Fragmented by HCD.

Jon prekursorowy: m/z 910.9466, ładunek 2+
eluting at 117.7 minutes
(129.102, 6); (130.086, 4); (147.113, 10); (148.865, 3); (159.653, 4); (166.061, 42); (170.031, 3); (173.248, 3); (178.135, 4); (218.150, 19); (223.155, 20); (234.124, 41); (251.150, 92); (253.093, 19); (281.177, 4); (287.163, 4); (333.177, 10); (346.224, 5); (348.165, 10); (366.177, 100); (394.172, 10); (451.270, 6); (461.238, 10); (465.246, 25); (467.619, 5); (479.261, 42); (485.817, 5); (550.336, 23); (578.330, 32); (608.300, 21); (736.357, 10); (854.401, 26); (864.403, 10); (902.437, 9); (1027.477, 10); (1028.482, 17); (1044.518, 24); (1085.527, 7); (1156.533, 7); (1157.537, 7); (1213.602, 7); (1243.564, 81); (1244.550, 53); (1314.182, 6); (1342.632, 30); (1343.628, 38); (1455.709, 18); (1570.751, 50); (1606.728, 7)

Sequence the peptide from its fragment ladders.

Precursor at m/z 910.9466 and 2+, hence neutral mass 1819.879 Da.

y ladder as read from the C-terminus, with water plus a proton (19.018) as the base:
y1 147.113: +128.095 = K
y2 218.150: +71.037 = A
y3 333.177: +115.027 = D
y4 461.238: +128.061 = Q
y5 608.300: +147.062 = F
y6 736.357: +128.057 = Q
y8 1027.477: +291.120 = a gap (could be Q + Y, in either order)
y9 1156.533: +129.056 = E
y10 1243.564: +87.031 = S
y11 1342.632: +99.068 = V
y12 1455.709: +113.077 = L/I
y13 1570.751: +115.042 = D
Last y ion to MH+: 250.13 = a gap (could be H + L/I, in either order)

b fragments, read from the N-terminus, starting with one proton (1.007):
b2 251.150: +250.143 = a gap (could be H + L/I, in either order)
b3 366.177: +115.027 = D
b4 479.261: +113.084 = L/I
b5 578.330: +99.069 = V
b? 1085.527: +507.197 = an open gap

The steps fix [250.143 Da]DLVSE[291.120 Da]QFQDAK, where a mass stands for residues that they leave open. L = Leu or Ile.

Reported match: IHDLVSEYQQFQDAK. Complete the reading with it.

- IH: calculated 250.143, observed 250.143
- YQ: calculated 291.122, observed 291.120
The whole peptide comes to 1819.874 Da, against 1819.879 measured.

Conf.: 0.99
Assigned peaks: 147.11 (y1); 218.15 (y2); 333.18 (y3); 461.24 (y4); 608.30 (y5); 736.36 (y6); 1027.48 (y8); 1156.53 (y9); 1243.56 (y10); 1342.63 (y11); 1455.71 (y12); 1570.75 (y13); 854.40 (y14^2); 251.15 (b2); 366.18 (b3); 479.26 (b4); 578.33 (b5); 1085.53 (b9); 129.10 (y1-H2O); 130.09 (y1-NH3); 348.17 (b3-H2O); 1343.63 (b11-NH3); 223.16 (a2); 451.27 (a4); 550.34 (a5); 902.44 (precursor-NH3^2); 253.09 (int. HD); 465.25 (int. HDLV); 1157.54 (y9 13C)